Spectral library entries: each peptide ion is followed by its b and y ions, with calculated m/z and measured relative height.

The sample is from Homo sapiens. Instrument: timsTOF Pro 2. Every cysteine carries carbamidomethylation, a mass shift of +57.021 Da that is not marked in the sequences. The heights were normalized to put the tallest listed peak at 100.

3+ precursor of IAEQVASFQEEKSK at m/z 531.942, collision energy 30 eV
<pre>
442.230 -> I=26 = b4
448.230 -> I=61 = y7^2+
491.746 -> I=56 = y8^2+
527.264 -> I=98 = y9^2+
541.298 -> I=47 = b5
576.798 -> I=36 = y10^2+
620.325 -> I=53 = y5
640.828 -> I=72 = y11^2+
724.357 -> I=31 = b13^2+
740.868 -> I=23 = y13^2+
895.452 -> I=54 = y7
974.494 -> I=20 = b9
982.484 -> I=61 = y8
1053.521 -> I=35 = y9
1152.589 -> I=100 = y10
</pre>

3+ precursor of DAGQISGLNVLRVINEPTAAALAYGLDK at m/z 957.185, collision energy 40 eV
<pre>
372.151 -> I=76 = b4
425.737 -> I=66 = y8^2+
432.245 -> I=44 = y4
485.235 -> I=83 = b5
572.267 -> I=53 = b6
595.309 -> I=30 = y5
595.824 -> I=100 = y12^2+
612.838 -> I=74 = b12^2+
629.289 -> I=58 = b7
660.346 -> I=36 = y13^2+
662.373 -> I=48 = b13^2+
666.346 -> I=44 = y6
718.915 -> I=54 = b14^2+
742.373 -> I=45 = b8
773.909 -> I=32 = y15^2+
775.936 -> I=58 = b15^2+
779.430 -> I=26 = y7
823.443 -> I=56 = y16^2+
840.457 -> I=51 = b16^2+
850.467 -> I=38 = y8
856.416 -> I=40 = b9
901.494 -> I=29 = y17^2+
921.504 -> I=30 = y9
939.508 -> I=41 = b18^2+
955.484 -> I=19 = b10
958.036 -> I=55 = y18^2+
975.026 -> I=28 = b19^2+
992.541 -> I=33 = y10
1010.545 -> I=25 = b20^2+
1064.592 -> I=91 = y20^2+
1068.568 -> I=71 = b11
1093.589 -> I=33 = y11
1102.605 -> I=58 = b22^2+
1121.134 -> I=37 = y21^2+
1149.644 -> I=52 = y22^2+
1190.642 -> I=61 = y12
1193.160 -> I=55 = y23^2+
1219.656 -> I=51 = b24^2+
1224.670 -> I=38 = b12
1248.166 -> I=43 = b25^2+
1249.703 -> I=56 = y24^2+
1319.684 -> I=5 = y13
1323.738 -> I=19 = b13
1342.243 -> I=67 = y26^2+
1433.727 -> I=33 = y14
1546.811 -> I=21 = y15
</pre>

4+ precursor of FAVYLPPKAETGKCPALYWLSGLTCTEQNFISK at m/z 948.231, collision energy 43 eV
<pre>
318.181 -> I=79 = b3
494.297 -> I=59 = y4
563.763 -> I=100 = y9^2+
594.329 -> I=54 = b5
608.340 -> I=41 = y5
614.287 -> I=63 = y10^2+
670.829 -> I=90 = y11^2+
691.381 -> I=76 = b6
699.340 -> I=53 = y12^2+
701.890 -> I=92 = b13^2+
736.399 -> I=41 = y6
742.856 -> I=57 = y13^2+
865.441 -> I=78 = y7
865.950 -> I=71 = b16^2+
916.529 -> I=68 = b8
922.492 -> I=58 = b17^2+
966.489 -> I=38 = y8
1004.024 -> I=43 = b18^2+
1097.064 -> I=44 = b19^2+
1116.609 -> I=60 = b10
1126.520 -> I=62 = y9
1153.606 -> I=53 = b20^2+
1197.122 -> I=45 = b21^2+
1225.632 -> I=41 = b22^2+
1227.567 -> I=49 = y10
1282.175 -> I=41 = b23^2+
1397.673 -> I=32 = y12
1484.705 -> I=17 = y13
1527.759 -> I=43 = b27^2+
1550.268 -> I=15 = y27^2+
1562.804 -> I=52 = b14
</pre>

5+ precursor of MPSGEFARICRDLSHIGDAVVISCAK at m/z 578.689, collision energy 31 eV
<pre>
378.181 -> I=23 = y3
465.213 -> I=100 = y4
575.263 -> I=45 = b10^2+
578.297 -> I=66 = y5
677.365 -> I=71 = y6
767.369 -> I=29 = b13^2+
776.433 -> I=22 = y7
847.471 -> I=18 = y8
879.414 -> I=41 = b15^2+
935.956 -> I=18 = b16^2+
962.498 -> I=24 = y9
1019.519 -> I=60 = y10
1021.980 -> I=20 = b18^2+
1057.499 -> I=46 = b19^2+
1107.033 -> I=39 = b20^2+
1149.518 -> I=33 = b10
</pre>

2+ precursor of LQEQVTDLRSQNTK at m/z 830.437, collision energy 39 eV
<pre>
242.150 -> I=78 = b2
362.203 -> I=43 = y3
371.193 -> I=64 = b3
499.251 -> I=100 = b4
699.367 -> I=17 = b6
733.395 -> I=40 = y6
814.394 -> I=23 = b7
846.479 -> I=44 = y7
961.506 -> I=62 = y8
1062.554 -> I=34 = y9
1083.579 -> I=27 = b9
1161.622 -> I=62 = y10
1170.611 -> I=41 = b10
1289.681 -> I=57 = y11
1298.670 -> I=25 = b11
1418.723 -> I=17 = y12
1513.760 -> I=30 = b13
</pre>

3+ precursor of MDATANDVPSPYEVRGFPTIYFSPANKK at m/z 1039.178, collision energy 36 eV
<pre>
490.197 -> I=48 = b5
719.266 -> I=57 = b7
791.441 -> I=25 = y7
818.335 -> I=32 = b8
862.978 -> I=43 = y15^2+
1024.973 -> I=37 = b19^2+
1057.557 -> I=52 = y18^2+
1081.515 -> I=27 = b20^2+
1149.599 -> I=40 = y20^2+
1199.134 -> I=100 = y21^2+
1256.647 -> I=43 = y22^2+
1349.187 -> I=33 = y24^2+
</pre>

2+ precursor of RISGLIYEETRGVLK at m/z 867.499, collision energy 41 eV
<pre>
640.414 -> I=71 = b6
673.436 -> I=60 = y6
802.478 -> I=68 = y7
803.477 -> I=51 = b7
931.521 -> I=71 = y8
932.520 -> I=46 = b8
1061.563 -> I=100 = b9
1162.610 -> I=50 = b10
1464.806 -> I=9 = y13
1577.890 -> I=24 = y14
</pre>

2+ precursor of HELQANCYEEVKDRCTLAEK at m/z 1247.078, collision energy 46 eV
<pre>
693.331 -> I=100 = b6
877.456 -> I=73 = y7
1145.468 -> I=71 = b9
1219.646 -> I=44 = y10
1348.689 -> I=75 = y11
1616.701 -> I=60 = b13
</pre>

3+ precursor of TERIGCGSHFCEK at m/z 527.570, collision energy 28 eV
<pre>
276.155 -> I=40 = y2
360.660 -> I=91 = y5^2+
387.199 -> I=42 = b3
436.186 -> I=86 = y3
499.727 -> I=100 = b9^2+
500.283 -> I=13 = b4
557.304 -> I=53 = b5
573.261 -> I=57 = b10^2+
583.254 -> I=56 = y4
653.277 -> I=75 = b11^2+
675.806 -> I=40 = y11^2+
717.335 -> I=24 = b6
717.798 -> I=44 = b12^2+
720.313 -> I=31 = y5
740.327 -> I=45 = y12^2+
774.356 -> I=39 = b7
807.345 -> I=40 = y6
861.388 -> I=44 = b8
864.367 -> I=20 = y7
998.447 -> I=22 = b9
</pre>

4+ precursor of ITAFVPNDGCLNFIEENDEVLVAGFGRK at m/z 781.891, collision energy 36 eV
<pre>
286.176 -> I=29 = b3
360.235 -> I=40 = y3
433.245 -> I=34 = b4
532.313 -> I=36 = b5
564.325 -> I=36 = y5
635.362 -> I=30 = y6
652.852 -> I=47 = y12^2+
717.373 -> I=27 = y13^2+
734.431 -> I=44 = y7
781.894 -> I=100 = y14^2+
838.436 -> I=40 = y15^2+
847.515 -> I=23 = y8
911.970 -> I=49 = y16^2+
915.457 -> I=18 = b9
946.583 -> I=19 = y9
968.992 -> I=44 = y17^2+
1025.534 -> I=26 = y18^2+
1075.488 -> I=81 = b10
1075.626 -> I=23 = y10
1188.572 -> I=40 = b11
1190.653 -> I=29 = y11
1191.573 -> I=22 = y21^2+
1297.121 -> I=31 = y23^2+
1302.615 -> I=17 = b12
1304.696 -> I=23 = y12
1346.655 -> I=8 = y24^2+
1433.738 -> I=32 = y13
1562.781 -> I=8 = y14
</pre>

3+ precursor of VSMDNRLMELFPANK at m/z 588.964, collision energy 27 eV
<pre>
261.156 -> I=30 = y2
408.705 -> I=28 = b7^2+
429.246 -> I=28 = y4
474.225 -> I=33 = b8^2+
475.244 -> I=26 = y8^2+
538.747 -> I=36 = b9^2+
576.314 -> I=16 = y5
595.289 -> I=3 = b10^2+
666.858 -> I=25 = y11^2+
668.823 -> I=43 = b11^2+
689.398 -> I=25 = y6
717.349 -> I=21 = b12^2+
724.372 -> I=28 = y12^2+
789.892 -> I=100 = y13^2+
816.403 -> I=26 = b7
818.441 -> I=32 = y7
833.408 -> I=85 = y14^2+
947.444 -> I=22 = b8
949.481 -> I=23 = y8
1076.486 -> I=18 = b9
1189.570 -> I=36 = b10
</pre>